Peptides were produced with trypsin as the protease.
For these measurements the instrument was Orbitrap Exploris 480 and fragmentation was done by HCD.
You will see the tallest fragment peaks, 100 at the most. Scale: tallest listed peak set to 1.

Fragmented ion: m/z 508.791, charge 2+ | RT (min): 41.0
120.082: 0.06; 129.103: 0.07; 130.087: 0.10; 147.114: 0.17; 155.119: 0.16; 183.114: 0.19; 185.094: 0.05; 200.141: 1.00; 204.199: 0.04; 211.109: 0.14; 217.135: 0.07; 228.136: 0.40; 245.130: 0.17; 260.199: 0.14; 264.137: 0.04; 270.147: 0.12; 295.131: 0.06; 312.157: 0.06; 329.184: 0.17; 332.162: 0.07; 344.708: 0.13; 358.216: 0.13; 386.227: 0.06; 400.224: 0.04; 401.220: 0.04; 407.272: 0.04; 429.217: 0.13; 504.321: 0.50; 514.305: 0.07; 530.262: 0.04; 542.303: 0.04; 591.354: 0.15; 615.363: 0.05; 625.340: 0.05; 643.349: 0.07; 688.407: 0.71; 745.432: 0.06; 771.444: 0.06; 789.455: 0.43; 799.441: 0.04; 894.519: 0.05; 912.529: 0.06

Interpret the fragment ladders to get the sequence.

The precursor at m/z 508.791, charge 2+, has a neutral mass of 1015.567 Da.

The y-ion series, read from the C-terminus, with a start of 19.018 (water plus a proton):
y1 147.114: +128.096 = K
y2 260.199: +113.085 = L/I
y3 407.272: +147.073 = F
y4 504.321: +97.049 = P
y5 591.354: +87.033 = S
y6 688.407: +97.053 = P
y7 789.455: +101.048 = T
The whole peptide (MH+) lies 227.12 above the last y ion, matching a gap consistent with A + R, or L/I + N, or Q + V

In the b series, reading runs from the N-terminus and begins at a proton (1.007):
b2 228.136: +227.129 = a gap consistent with A + R, or L/I + N, or Q + V
b3 329.184: +101.048 = T

Putting the steps together: [gap 227.129]TPSPFLK. This is not a full sequence. I and L are not distinguished.

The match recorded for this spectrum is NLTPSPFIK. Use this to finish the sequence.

227.129: NL, 227.127 by calculation
Peptide mass: 1015.570 Da (calculated).

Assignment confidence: very high
Ions assigned:
120.08: imm(F)
129.10: y1-H2O
130.09: y1-NH3
147.11: y1
185.09: internal PS
200.14: a2
211.11: b2-NH3
217.14: internal PF-CO
228.14: b2
245.13: internal PF
260.20: y2
312.16: b3-NH3
329.18: b3
332.16: internal SPF
344.71: y6²⁺
358.22: internal PFI
386.23: y7-H2O²⁺
407.27: y3
429.22: internal PSPF
504.32: y4
542.30: internal PSPFI
591.35: y5
688.41: y6
771.44: y7-H2O
789.46: y7